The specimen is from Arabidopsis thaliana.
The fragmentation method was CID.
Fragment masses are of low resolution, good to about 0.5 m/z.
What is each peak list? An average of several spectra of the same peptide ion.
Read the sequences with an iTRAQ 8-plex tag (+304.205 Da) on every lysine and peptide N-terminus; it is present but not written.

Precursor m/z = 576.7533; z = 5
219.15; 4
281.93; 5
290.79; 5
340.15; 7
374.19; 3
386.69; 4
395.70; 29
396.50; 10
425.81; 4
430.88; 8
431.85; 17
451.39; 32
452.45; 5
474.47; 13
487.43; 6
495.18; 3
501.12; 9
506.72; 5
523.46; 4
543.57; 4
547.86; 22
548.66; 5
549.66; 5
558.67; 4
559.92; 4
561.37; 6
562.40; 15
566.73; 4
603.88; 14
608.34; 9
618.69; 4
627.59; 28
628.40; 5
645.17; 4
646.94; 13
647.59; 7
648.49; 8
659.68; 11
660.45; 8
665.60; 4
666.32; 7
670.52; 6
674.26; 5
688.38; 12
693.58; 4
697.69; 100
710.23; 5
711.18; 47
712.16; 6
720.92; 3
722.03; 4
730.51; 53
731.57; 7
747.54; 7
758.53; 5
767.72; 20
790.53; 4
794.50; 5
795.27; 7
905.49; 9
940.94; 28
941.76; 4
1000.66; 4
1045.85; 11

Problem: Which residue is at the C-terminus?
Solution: K = lysine.

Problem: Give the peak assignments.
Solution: 451.39 is y1 | 693.58 is y3 | 790.53 is y4 | 395.70 is y4 2+ | 1000.66 is y6 | 501.12 is y6 2+ | 730.51 is y10 2+ | 794.50 is y11 2+ | 648.49 is b3 | 747.54 is b4 | 646.94 is b6 2+ | 711.18 is b7 2+ | 905.49 is b10 2+ | 940.94 is b11 2+ | 1045.85 is b13 2+ | 562.40 is y2-H2O

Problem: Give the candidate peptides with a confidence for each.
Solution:
1) LTEVLKQPQYAPLPIEK (confidence 0.99)

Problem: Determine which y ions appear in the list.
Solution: y1, y3, y4, y6, y10 and y11.

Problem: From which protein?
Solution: ATP synthase subunit alpha, mitochondrial (ATPA, P92549), residues 427 to 443.